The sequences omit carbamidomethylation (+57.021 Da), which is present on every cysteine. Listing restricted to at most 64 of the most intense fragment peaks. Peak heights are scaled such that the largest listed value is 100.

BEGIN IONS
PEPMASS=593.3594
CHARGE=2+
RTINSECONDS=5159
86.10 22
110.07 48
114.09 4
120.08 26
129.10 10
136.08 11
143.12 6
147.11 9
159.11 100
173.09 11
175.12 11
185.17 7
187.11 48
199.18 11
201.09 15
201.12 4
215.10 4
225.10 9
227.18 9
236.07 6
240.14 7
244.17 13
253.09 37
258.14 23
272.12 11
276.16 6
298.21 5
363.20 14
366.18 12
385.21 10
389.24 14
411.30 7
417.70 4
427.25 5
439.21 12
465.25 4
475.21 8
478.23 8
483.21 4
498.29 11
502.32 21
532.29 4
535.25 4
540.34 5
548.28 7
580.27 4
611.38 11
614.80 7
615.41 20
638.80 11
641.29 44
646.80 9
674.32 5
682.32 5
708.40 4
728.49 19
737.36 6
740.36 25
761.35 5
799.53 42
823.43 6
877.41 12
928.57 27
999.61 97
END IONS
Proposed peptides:
1. SVAEALILLEK	firm, 99%
Modifications: none; Formula: C54H96N12O17; Calculated mass: 1184.7016 Da; Error: +2.2 ppm; Backbone bonds with an ion: 9 of 10; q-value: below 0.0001; From protein: Vacuolar transporter chaperone complex subunit 2 (vtc2, A0A125YS36); Species: Toxoplasma gondii; Order not fixed by the main ion series: S1-V2
Peaks accounted for: immonium L/I (86.10); y1-18 (129.10); y1 (147.11); a2 (159.11); int. AE-28 (173.09); b2 (187.11); int. LI-28 (199.18); int. AE (201.09); int. LI (227.18); b3-18 (240.14); b3 (258.14); int. AEA (272.12); y2 (276.16); int. ALI (298.21); int. AEAL (385.21); y3 (389.24); int. ALIL (411.30); int. EALI (427.25); y4 (502.32); y5 (615.41); y6 (728.49); y7 (799.53); y8 (928.57); y9 (999.61)
Apparently also in the isolation window: DHLVTM[+15.9949]HDVLDAMHVYDSTR (4+, m/z 593.53): y1 (175.12); b2 (253.09); y3 (363.20); b3 (366.18); b4 (465.25); y4 (478.23); y5 (641.29); y6 (740.36); y7 (877.41)

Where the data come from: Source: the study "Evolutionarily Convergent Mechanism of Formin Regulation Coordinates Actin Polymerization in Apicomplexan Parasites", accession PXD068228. Sample from Toxoplasma gondii ME49. Sample conditions: strain: ME49; extract: in-gel tryptic digest. The protein sample was treated with trypsin for digestion. The measurements were made on Orbitrap Eclipse.